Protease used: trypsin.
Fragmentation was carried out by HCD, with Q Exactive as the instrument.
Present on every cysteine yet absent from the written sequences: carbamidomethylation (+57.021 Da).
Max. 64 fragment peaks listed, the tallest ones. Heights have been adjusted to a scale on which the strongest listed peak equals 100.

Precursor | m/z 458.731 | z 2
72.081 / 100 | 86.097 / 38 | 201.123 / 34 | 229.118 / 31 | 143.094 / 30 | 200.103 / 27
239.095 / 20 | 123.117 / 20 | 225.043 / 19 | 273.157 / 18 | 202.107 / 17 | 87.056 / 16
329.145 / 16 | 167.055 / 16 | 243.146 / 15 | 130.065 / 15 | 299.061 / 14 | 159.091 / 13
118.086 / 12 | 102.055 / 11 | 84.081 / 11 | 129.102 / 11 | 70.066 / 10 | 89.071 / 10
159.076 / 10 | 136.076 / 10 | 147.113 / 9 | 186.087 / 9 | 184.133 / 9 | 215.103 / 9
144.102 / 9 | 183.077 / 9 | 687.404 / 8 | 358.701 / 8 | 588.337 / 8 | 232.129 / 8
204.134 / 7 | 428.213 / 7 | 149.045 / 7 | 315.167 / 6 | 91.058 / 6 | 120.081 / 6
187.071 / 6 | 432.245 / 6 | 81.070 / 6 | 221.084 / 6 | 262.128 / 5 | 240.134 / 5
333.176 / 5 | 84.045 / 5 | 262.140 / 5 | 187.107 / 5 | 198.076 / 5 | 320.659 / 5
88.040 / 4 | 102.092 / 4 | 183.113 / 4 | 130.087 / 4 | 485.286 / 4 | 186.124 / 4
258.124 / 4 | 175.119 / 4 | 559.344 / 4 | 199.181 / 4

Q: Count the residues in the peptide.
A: Length: 8 residues.

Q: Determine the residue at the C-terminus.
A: Residue: valine (V).

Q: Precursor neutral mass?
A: 915.447 Da = 2 × (m/z − 1.00728).

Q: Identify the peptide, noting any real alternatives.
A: AQEVWANV (95%)

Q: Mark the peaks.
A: immonium V 72.081; immonium E-H2O 84.045; immonium N 87.056; immonium E 102.055; y1 118.086; immonium W 159.091; b2-NH3 183.077; b2 200.103; y2-NH3 215.103; y2 232.129; b3 329.145; b4 428.213

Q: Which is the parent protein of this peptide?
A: Large ribosomal subunit protein uL4 (rplD, B5Y986, Coprothermobacter proteolyticus), residues 201 to 208.

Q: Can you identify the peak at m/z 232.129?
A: Identity of m/z 232.129: y2 - the last 2 residues (NV), charge 1+.